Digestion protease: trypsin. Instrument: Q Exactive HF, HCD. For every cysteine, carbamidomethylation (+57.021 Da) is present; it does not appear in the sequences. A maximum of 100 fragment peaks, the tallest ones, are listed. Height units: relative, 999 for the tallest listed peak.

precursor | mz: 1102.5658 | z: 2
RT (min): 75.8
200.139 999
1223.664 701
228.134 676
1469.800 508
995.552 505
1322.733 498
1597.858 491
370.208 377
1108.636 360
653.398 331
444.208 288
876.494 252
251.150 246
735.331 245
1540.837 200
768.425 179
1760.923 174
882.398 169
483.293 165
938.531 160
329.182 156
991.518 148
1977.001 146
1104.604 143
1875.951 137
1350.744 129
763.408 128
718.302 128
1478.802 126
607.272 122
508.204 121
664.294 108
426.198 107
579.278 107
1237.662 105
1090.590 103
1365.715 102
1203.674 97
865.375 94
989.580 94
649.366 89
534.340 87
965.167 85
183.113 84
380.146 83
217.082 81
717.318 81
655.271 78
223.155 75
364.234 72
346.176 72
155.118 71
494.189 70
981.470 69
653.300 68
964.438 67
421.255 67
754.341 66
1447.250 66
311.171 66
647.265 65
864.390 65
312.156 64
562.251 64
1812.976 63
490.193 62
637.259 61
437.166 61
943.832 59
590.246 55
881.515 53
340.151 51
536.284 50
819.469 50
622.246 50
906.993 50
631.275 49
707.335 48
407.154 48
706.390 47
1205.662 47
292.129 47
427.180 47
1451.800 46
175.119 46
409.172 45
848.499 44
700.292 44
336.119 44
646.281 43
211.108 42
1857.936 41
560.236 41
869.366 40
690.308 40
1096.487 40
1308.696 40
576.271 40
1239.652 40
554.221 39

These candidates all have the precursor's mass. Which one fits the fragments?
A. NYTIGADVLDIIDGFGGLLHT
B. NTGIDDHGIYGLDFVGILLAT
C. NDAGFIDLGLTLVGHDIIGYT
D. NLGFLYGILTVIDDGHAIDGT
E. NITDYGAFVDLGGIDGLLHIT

(E)

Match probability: 99%
Annotation:
200.139  a2
1223.664  y12
228.134  b2
1469.800  y14
995.552  y10
1322.733  y13
1597.858  y16
370.208  y3
1108.636  y11
653.398  y6
444.208  b4
251.150  internal LH
735.331  b7
1540.837  y15
768.425  y7
1760.923  y17
882.398  b8
483.293  y4
938.531  y9
329.182  b3
1977.001  y19
1875.951  y18
718.302  b7-17
607.272  b5
664.294  b6
426.198  b4-18
579.278  a5
865.375  b8-17
380.146  internal TDY
217.082  internal TD
717.318  b7-18
223.155  internal LH-28
364.234  internal LLH
981.470  b9
964.438  b9-17
421.255  internal GLLH
311.171  b3-18
647.265  b6-17
864.390  b8-18
312.156  b3-17
437.166  internal TDYG
590.246  b5-17
881.515  y8
707.335  a7
407.154  internal DYGA
1205.662  y12-18
292.129  internal YGA
427.180  b4-17
1451.800  y14-18
336.119  internal DYG
646.281  b6-18
211.108  b2-17
1857.936  y18-18
1096.487  b10